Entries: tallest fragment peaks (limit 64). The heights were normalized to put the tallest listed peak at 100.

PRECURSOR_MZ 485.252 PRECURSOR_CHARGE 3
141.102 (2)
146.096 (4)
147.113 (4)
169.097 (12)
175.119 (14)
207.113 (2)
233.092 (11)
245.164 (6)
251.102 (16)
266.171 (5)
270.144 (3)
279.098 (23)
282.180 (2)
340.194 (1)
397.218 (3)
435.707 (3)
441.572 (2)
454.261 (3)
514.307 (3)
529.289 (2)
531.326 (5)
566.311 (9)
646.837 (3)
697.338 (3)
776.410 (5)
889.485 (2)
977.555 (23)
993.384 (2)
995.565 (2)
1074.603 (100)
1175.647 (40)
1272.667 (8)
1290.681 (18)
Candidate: YDTPAIFDISRR, near certain, 99%
Modified residues: none
Share of listed intensity explained: 84%
Cleavages seen: 7 of 11
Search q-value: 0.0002
From protein: Mediator of RNA polymerase II transcription subunit 17 (mdt-17, Q9NAL4)
Species: Caenorhabditis elegans
Stretches of unproven order: A5-I6, F7-D8, I9-R11
Identified fragments:
* 175.119 = y1
* 531.326 = y4
* 266.171 = y4++
* 397.218 = y6++
* 977.555 = y8
* 1074.603 = y9
* 1175.647 = y10
* 1290.681 = y11
* 279.098 = b2
* 514.307 = y4-NH3
* 776.410 = y6-NH3
* 889.485 = y7-NH3
* 529.289 = y9-NH3++
* 1272.667 = y11-H2O
* 251.102 = a2
* 141.102 = int(PA-CO)
* 169.097 = int(PA)
* 270.144 = int(TPA)
* 282.180 = int(PAI)

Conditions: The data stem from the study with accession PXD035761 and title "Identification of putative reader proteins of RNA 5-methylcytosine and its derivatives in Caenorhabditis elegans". The sample was obtained from Caenorhabditis elegans. Sample conditions: material: whole worm lysate, RNA bait pulldown; time: gravid adult; medium: NGM plates with E. coli HB101. The proteins had been digested by trypsin. Tandem mass spectra were obtained on Q Exactive. Fragment peaks have been charge-reduced to 1+ wherever their charge could be determined.